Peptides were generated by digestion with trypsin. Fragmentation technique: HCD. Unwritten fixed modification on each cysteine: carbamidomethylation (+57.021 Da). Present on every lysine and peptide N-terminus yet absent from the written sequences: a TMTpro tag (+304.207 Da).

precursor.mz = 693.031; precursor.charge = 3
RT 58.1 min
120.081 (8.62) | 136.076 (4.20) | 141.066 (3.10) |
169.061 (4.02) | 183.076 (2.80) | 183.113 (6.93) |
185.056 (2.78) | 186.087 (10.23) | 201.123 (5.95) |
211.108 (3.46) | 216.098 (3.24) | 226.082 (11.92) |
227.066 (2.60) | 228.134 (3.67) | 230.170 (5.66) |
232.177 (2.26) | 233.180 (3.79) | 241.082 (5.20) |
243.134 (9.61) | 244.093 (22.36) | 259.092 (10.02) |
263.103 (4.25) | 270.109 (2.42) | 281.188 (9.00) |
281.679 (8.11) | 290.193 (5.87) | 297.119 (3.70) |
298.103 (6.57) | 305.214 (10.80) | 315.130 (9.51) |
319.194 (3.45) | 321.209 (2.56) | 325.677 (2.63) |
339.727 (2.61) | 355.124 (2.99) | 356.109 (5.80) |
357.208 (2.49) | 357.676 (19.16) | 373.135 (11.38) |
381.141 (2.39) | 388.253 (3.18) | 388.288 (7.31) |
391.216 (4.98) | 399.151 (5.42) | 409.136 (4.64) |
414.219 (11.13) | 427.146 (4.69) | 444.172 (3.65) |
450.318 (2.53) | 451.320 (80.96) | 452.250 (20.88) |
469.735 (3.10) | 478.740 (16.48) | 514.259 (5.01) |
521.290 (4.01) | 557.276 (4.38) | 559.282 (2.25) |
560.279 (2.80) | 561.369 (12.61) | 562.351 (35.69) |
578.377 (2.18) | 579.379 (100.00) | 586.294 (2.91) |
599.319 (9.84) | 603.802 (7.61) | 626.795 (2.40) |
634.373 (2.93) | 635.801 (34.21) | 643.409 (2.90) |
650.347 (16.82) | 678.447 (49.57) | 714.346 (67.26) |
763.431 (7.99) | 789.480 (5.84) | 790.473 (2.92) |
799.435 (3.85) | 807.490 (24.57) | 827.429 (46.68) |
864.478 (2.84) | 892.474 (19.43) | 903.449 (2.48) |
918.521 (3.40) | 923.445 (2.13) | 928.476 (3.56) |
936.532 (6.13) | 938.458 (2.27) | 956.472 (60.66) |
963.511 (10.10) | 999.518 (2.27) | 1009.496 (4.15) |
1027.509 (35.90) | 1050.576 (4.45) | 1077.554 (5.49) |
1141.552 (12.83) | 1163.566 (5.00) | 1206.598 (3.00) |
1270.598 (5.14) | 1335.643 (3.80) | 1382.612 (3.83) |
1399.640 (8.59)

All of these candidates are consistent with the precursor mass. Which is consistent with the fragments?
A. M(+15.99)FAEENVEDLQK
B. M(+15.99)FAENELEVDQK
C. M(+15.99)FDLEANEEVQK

Select C (M(+15.99)FDLEANEEVQK). Matches (b and y ions) = 9 for A, 5 for B and 17 for C.

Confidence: 99%
Peak labels:
mz,ion
451.320,y1
579.379,y2
290.193,y2++
678.447,y3
339.727,y3++
807.490,y4
936.532,y5
1050.576,y6
452.250,b1
599.319,b2
714.346,b3
827.429,b4
956.472,b5
1027.509,b6
1141.552,b7
1270.598,b8
1399.640,b9
561.369,y2-H2O
562.351,y2-NH3
281.679,y2-NH3++
789.480,y4-H2O
918.521,y5-H2O
650.347,b3-CH4SO
763.431,b4-CH4SO
892.474,b5-CH4SO
938.458,b5-H2O
963.511,b6-CH4SO
1009.496,b6-H2O
1077.554,b7-CH4SO
1206.598,b8-CH4SO
1335.643,b9-CH4SO
1382.612,b9-NH3
799.435,a4
928.476,a5
999.518,a6
186.087,int(AN)
216.098,int(NE-CO)
226.082,int(NE-H2O)
228.134,int(VQ)
241.082,int(EE-H2O)
243.134,int(LE)
244.093,int(NE)
259.092,int(EE)
263.103,int(FD)
297.119,int(EAN-H2O)
315.130,int(EAN)
355.124,int(NEE-H2O)
373.135,int(NEE)
444.172,int(EANE)
120.081,imm F
305.214,intact tag